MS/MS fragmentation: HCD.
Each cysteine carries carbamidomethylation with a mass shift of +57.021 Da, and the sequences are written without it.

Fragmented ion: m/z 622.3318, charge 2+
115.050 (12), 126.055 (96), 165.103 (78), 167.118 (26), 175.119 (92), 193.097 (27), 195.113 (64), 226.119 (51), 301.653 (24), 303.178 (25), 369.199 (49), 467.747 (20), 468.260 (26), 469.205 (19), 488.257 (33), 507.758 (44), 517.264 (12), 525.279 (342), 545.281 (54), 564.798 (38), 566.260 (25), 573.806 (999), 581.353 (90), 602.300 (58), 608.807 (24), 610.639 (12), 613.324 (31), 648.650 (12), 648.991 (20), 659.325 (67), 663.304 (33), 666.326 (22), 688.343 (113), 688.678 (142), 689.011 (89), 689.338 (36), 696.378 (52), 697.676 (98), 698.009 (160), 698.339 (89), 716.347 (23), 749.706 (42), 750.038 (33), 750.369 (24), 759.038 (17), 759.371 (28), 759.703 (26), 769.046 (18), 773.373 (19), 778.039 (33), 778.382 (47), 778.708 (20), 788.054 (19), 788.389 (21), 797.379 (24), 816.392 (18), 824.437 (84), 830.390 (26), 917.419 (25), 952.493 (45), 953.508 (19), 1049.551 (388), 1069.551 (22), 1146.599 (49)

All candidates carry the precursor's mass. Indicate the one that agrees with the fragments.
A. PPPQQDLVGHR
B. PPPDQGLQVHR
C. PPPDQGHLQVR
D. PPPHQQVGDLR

Candidate A. Matches among the b and y ions: 13 for A, 8 for B, 8 for C and 8 for D.

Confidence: confident, 99%
Interpreted peaks: 167.118 [a2]; 175.119 [y1]; 195.113 [b2]; 226.119 [PQ internal]; 369.199 [y3]; 467.747 [y8-H2O 2+]; 469.205 [PQQD internal]; 525.279 [y9 2+]; 564.798 [y10-H2O 2+]; 566.260 [PPQQD internal]; 573.806 [y10 2+]; 581.353 [y5]; 613.324 [p-H2O 2+]; 663.304 [b6]; 696.378 [y6]; 759.371 [b7-NH3]; 824.437 [y7]; 952.493 [y8]; 1049.551 [y9]; 1069.551 [b10]; 1146.599 [y10]